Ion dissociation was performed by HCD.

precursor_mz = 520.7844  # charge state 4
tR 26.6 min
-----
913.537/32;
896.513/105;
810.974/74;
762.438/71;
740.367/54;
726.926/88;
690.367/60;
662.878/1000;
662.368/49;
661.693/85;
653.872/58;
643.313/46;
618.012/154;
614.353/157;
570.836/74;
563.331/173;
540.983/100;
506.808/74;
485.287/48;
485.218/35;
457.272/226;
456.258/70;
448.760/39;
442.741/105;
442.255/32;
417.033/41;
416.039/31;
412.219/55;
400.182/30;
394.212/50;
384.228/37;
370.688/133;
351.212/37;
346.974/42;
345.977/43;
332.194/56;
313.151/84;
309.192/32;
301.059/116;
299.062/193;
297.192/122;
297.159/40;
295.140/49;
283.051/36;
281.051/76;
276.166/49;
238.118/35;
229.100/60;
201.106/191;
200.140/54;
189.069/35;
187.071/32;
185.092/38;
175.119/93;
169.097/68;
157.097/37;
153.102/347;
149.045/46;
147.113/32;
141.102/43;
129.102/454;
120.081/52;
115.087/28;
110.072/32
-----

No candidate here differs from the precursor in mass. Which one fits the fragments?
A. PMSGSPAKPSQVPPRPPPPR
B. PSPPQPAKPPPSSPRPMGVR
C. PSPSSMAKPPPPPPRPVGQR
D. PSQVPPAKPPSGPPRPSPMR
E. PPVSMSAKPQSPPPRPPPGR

Candidate A. Number of matched b and y ions: 16 for A, 4 for B, 3 for C, 5 for D and 2 for E.

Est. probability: 99%
Fragment matches: 141.102 (int. PA-CO), 157.097 (int. SP-CO), 169.097 (int. PA), 175.119 (y1), 185.092 (int. SP), 200.140 (int. AK), 201.106 (a2), 229.100 (b2), 295.140 (int. PSQ-H2O), 297.192 (int. PAK), 313.151 (int. PSQ), 351.212 (y3-H2O), 412.219 (int. PSQV), 442.255 (y12(3+)), 448.760 (y8-NH3(2+)), 457.272 (y8(2+)), 506.808 (y9(2+)), 540.983 (y15(3+)), 563.331 (y5), 570.836 (y10(2+)), 614.353 (y11(2+)), 618.012 (y18(3+)), 653.872 (y12-H2O(2+)), 661.693 (y19(3+)), 662.878 (y12(2+)), 726.926 (y13(2+)), 762.438 (y14(2+)), 810.974 (y15(2+)), 896.513 (y8-NH3), 913.537 (y8)